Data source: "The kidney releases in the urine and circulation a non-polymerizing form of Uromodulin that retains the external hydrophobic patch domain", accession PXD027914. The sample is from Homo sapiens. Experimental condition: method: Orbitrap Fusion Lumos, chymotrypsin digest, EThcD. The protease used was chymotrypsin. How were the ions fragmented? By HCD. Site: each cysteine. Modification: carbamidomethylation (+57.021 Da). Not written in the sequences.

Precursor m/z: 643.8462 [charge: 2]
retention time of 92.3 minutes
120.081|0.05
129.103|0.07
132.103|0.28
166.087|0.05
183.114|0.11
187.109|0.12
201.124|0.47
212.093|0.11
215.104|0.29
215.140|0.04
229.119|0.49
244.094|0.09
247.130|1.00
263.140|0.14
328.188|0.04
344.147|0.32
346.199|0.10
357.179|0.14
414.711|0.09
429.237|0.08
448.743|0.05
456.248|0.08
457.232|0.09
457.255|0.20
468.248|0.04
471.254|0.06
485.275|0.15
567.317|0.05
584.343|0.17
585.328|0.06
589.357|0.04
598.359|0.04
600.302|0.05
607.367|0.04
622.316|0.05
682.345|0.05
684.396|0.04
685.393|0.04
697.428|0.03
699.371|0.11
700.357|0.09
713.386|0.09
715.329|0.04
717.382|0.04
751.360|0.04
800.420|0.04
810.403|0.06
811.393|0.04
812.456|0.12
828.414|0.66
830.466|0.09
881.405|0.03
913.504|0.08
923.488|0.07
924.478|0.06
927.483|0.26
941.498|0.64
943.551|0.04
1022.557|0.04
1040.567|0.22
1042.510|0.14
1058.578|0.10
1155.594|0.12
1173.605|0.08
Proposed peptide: IDDLKDQIVDL - very strong, 99%
Mods: none
Calculated monoisotopic mass: 1285.6765 Da
Protein: Keratin, type I cytoskeletal 9 (KRT9, P35527)
Taxon: Homo sapiens
Cleavage: one end was not made by the enzyme
Assigned peaks:
132.103,y1
187.109,internal-VD-CO
201.124,a2
215.104,internal-VD
229.119,b2
244.094,internal-DQ
247.130,y2
328.188,y3-H2O
344.147,b3
346.199,y3
357.179,internal-DQI
414.711,b7(2+)
429.237,a4
456.248,internal-DQIV
457.232,b4
471.254,b8(2+)
485.275,internal-LKDQ
567.317,b5-H2O
585.328,b5
682.345,b6-H2O
700.357,b6
800.420,a7
810.403,b7-H2O
811.393,b7-NH3
812.456,y7-H2O
828.414,b7
830.466,y7
913.504,a8
923.488,b8-H2O
924.478,b8-NH3
941.498,b8
943.551,y8
1022.557,b9-H2O
1040.567,b9
1058.578,y9
1155.594,b10
1173.605,y10